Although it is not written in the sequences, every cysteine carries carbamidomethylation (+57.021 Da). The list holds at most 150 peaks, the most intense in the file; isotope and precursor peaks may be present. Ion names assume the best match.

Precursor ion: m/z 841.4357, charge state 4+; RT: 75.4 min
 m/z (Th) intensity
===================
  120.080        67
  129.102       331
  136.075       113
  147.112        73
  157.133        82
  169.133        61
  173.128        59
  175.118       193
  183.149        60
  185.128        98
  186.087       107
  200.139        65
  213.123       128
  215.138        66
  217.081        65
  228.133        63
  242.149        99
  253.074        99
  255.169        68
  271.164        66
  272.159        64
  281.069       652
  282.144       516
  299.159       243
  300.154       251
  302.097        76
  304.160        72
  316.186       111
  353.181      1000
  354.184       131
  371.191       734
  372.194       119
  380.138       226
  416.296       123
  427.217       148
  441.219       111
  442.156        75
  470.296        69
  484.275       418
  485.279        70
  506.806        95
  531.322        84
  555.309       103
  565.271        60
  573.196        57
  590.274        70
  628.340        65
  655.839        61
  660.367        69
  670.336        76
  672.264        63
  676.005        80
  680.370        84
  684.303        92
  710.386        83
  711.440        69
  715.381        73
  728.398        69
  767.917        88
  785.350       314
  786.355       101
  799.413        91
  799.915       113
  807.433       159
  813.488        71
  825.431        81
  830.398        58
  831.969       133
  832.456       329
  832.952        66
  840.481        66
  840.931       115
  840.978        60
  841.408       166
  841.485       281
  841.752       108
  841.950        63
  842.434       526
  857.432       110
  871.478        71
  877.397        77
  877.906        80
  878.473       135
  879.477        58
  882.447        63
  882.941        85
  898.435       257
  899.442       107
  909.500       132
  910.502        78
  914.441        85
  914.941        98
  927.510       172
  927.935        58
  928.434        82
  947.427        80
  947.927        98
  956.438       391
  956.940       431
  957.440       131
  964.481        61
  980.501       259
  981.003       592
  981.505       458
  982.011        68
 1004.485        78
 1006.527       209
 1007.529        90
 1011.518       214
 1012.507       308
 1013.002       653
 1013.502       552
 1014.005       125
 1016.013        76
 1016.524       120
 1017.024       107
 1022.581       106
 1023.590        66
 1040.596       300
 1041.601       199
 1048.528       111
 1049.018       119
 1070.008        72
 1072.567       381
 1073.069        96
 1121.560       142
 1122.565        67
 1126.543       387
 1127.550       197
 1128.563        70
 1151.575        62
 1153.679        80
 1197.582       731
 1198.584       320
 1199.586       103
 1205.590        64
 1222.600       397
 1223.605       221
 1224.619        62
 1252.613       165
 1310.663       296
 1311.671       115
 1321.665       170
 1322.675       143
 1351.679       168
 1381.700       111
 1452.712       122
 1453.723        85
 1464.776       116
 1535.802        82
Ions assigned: 147.11: y1; 416.30: y3; 531.32: y4; 660.37: y5; 807.43: y6; 878.47: y7; 1006.53: y8; 1121.56: y9; 1222.60: y10; 1321.67: y11; 1452.71: y12; 877.40: y15^2; 927.94: y16^2; 956.44: y17^2; 1070.01: y19^2; 711.44: b6; 927.51: b8; 1040.60: b9; 1153.68: b10; 129.10: y1-H2O; 200.14: y3-NH3^2; 947.43: y17-H2O^2; 909.50: b8-H2O; 1022.58: b9-H2O; 1013.00: b19-NH3^2; 272.16: int(LGT); 302.10: int(GDE); 353.18: int(LQE-H2O); 371.19: int(LQE); 484.28: int(LQEL); 120.08: immonium F; 354.18: int(LQE-H2O) iso1; 372.19: int(LQE) iso1; 485.28: int(LQEL) iso1; 877.91: y15^2 iso1; 879.48: y7 iso1; 910.50: b8-H2O iso1; 928.43: y16^2 iso1; 947.93: y17-H2O^2 iso1; 956.94: y17^2 iso1; 957.44: y17^2 iso2; 1007.53: y8 iso1; 1013.50: b19-NH3^2 iso1; 1014.01: b19-NH3^2 iso2; 1023.59: b9-H2O iso1; 1041.60: b9 iso1; 1122.57: y9 iso1; 1223.61: y10 iso1; 1224.62: y10 iso2; 1322.68: y11 iso1; 1453.72: y12 iso1
Top hit: VKLQELESLIANLGTGDEMVTDQAFEDRLK
Match confidence: 0.99
Error: +1.8 ppm | Explained intensity: 39% | Bonds covered: 19 of 29 | Measured neutral mass: 3361.714 Da

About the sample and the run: Sample species: Homo sapiens. Recorded for this sample: clinical group: histologically normal; time: fetal; material: heart; extract: basic reversed-phase peptide fractionation; method: basic reversed-phase fractionation, LTQ Orbitrap Elite; fraction: 23. Digested with trypsin. Fragmentation method: HCD.